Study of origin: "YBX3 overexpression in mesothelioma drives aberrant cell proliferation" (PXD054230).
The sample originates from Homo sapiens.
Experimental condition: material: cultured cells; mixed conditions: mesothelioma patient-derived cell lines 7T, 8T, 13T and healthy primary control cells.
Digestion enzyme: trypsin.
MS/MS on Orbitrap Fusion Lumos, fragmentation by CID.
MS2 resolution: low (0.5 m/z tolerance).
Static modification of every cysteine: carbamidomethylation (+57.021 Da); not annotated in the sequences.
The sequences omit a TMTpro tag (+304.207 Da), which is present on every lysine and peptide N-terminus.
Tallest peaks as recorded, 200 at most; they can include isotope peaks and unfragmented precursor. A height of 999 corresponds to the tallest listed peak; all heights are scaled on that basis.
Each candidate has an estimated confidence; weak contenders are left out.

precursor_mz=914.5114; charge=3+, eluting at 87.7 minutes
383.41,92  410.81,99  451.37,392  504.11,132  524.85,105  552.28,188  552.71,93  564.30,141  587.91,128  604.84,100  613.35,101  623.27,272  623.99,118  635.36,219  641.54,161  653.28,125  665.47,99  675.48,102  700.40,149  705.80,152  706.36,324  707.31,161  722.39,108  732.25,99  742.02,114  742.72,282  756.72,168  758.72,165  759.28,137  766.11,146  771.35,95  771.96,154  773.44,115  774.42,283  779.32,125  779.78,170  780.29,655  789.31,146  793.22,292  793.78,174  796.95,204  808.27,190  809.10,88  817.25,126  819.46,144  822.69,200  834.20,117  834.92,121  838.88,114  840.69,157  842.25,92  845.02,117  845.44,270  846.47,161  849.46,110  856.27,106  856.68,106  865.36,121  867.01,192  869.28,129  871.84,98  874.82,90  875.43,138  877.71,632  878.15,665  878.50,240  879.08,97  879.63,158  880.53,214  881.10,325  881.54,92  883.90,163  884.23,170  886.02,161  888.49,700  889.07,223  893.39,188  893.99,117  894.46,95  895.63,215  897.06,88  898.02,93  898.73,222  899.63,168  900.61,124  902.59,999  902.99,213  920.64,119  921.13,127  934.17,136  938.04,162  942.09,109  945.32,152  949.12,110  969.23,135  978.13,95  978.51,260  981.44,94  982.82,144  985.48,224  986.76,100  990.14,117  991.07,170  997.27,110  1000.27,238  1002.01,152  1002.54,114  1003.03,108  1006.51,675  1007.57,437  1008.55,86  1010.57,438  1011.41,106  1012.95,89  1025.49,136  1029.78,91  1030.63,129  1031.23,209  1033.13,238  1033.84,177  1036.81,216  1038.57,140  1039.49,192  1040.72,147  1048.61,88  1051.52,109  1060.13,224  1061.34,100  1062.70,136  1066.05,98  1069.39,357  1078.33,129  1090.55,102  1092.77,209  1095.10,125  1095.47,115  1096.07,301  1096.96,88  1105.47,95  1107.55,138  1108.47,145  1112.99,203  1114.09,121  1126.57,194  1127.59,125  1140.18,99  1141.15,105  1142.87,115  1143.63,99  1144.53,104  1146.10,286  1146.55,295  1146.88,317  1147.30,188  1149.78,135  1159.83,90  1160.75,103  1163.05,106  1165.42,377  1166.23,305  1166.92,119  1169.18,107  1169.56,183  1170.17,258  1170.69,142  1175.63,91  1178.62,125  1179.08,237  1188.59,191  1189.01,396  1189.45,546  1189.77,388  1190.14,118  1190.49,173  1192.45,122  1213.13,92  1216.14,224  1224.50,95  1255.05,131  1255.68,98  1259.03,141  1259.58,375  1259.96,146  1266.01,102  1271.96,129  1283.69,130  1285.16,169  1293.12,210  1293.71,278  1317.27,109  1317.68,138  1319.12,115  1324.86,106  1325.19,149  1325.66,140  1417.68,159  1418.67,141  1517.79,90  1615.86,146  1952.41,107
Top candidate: EINLAPDSSSVVVSGLM[Oxidation]VATK - 0.90
Monoisotopic mass: 2740.5178 Da; Matched intensity: 11%; Bond coverage: 10 of 20; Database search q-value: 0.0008; Organism: Homo sapiens; Observed mass: 2740.512 Da; Residues the ladder does not order: E1-L4, P6-S8, S9-V11, S14-G15, L16-M17
Peak identities:
y1	451.37
y2	552.28
y3	623.27
y4	722.39
b4	774.42
b5	845.44
b5 isotope	846.47
b15(2+)	880.53
y16(2+)	949.12
b17(2+)	1010.57
y7 or b7-H2O	1039.49
b18(2+)	1060.13
b19(2+)	1096.07
y8 or b8-H2O	1126.57
b8	1144.53
y10	1324.86
b11	1417.68
b11 isotope	1418.67
b13	1615.86